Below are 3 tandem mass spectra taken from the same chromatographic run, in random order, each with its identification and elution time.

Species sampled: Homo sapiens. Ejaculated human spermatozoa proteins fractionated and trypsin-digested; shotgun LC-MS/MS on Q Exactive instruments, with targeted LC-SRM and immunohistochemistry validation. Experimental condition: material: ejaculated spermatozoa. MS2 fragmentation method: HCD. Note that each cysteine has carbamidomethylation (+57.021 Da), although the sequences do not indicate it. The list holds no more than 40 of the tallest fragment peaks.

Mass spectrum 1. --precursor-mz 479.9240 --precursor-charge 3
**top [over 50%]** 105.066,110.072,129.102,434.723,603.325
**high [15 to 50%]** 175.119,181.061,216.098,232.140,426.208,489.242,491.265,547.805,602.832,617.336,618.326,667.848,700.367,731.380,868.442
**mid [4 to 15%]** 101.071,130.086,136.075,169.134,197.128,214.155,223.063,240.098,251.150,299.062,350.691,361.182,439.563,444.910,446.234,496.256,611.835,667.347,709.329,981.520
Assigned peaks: 603.33 y10-NH3(2+), 110.07 imm(H), 434.72 y7(2+), 731.38 y6, 216.10 b2, 602.83 y10-H2O(2+), 868.44 y7, 489.24 y4, 232.14 y2, 547.81 y9(2+), 491.27 y8(2+), 175.12 y1, 667.85 y11-NH3(2+)+i, 426.21 y7-NH3(2+), 617.34 y5, 611.84 y10(2+), 361.18 y3, 667.35 y11-NH3(2+), 101.07 imm(Q), 981.52 y8, 251.15 int(LH)
Sequence: SQQLLHNKQEGR
Confidence: 99%
RT (min): 29.5

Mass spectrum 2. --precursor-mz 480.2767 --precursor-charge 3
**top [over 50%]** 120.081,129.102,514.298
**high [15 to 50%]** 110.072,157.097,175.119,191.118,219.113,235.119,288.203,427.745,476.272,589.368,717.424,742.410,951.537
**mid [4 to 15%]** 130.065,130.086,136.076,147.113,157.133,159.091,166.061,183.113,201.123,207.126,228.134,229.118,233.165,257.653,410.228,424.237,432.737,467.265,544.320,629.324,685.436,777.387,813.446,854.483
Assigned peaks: 129.10 a1, 120.08 imm(F), 191.12 int(AF-CO), 219.11 int(AF), 476.27 y8(2+), 951.54 y8, 427.75 y7(2+), 717.42 y6, 157.10 b1, 235.12 int(PH), 175.12 y1, 288.20 y2, 589.37 y5, 110.07 imm(H), 201.12 int(TV), 854.48 y7, 228.13 b2, 467.27 y8-H2O(2+), 183.11 int(TV-H2O)
Sequence: [+43.0058]-LAFLPHQTVTIR
Confidence: 99%
RT (min): 163.7

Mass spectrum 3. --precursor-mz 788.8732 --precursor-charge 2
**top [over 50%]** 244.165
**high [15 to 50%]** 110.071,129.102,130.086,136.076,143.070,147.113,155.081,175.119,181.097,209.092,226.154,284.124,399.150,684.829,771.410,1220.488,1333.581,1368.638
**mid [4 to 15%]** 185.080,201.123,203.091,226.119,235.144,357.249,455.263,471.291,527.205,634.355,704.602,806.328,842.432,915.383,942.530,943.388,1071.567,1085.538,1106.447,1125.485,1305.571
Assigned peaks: 244.17 y2, 129.10 y1-H2O, 181.10 a2, 209.09 b2, 284.12 int(PGE), 1220.49 b11, 147.11 y1, 1333.58 b12, 399.15 int(PGED), 684.83 y12(2+), 771.41 y6, 226.15 y2-H2O, 1368.64 y12, 136.08 imm(Y), 110.07 imm(H), 130.09 y1-NH3, 155.08 int(PG), 1085.54 y9, 634.36 y5, 943.39 b9, 806.33 b8, 357.25 y3, 471.29 y4, 527.21 int(PGEDQ), 1106.45 b10
Sequence: [-17.0265]-QPPGEDQAHYNLPK
Confidence: 99%
RT (min): 121.5